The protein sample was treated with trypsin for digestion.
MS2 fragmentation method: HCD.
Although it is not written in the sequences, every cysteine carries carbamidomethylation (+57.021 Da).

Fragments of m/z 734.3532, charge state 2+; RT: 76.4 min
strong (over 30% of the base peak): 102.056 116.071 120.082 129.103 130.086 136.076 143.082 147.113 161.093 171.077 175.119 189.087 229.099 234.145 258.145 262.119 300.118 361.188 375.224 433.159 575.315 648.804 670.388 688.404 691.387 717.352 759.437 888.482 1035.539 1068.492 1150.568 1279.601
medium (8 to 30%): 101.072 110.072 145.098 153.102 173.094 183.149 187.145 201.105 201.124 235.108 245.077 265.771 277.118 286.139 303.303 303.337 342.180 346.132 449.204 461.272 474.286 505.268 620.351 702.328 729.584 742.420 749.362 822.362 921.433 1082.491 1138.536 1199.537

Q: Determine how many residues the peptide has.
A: It has 13 residues.

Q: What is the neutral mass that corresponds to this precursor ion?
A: 1466.692 Da, obtained as 2 × (m/z − 1.00728).

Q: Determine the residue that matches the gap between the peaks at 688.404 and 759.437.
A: gap=71.033; residue=alanine (A); residue mass=71.037

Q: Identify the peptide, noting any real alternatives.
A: STEDFEAINNISK - 99%

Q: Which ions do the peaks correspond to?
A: 147.113: y1+; 234.145: y2+; 461.272: y4+; 575.315: y5+; 688.404: y6+; 759.437: y7+; 888.482: y8+; 1035.539: y9+; 1150.568: y10+; 1279.601: y11+; 189.087: b2+; 433.159: b4+; 129.103: y1-H2O+; 130.086: y1-NH3+; 670.388: y6-H2O+; 742.420: y7-NH3+; 171.077: b2-H2O+; 300.118: b3-H2O+; 161.093: a2+; 201.124: int. IS; 245.077: int. ED; 277.118: int. FE; 342.180: int. INN; 102.056: Imm-E; 120.082: Imm-F

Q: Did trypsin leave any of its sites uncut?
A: It has none.

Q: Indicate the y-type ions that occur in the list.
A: y1, y2, y4, y5, y6, y7, y8, y9, y10 and y11.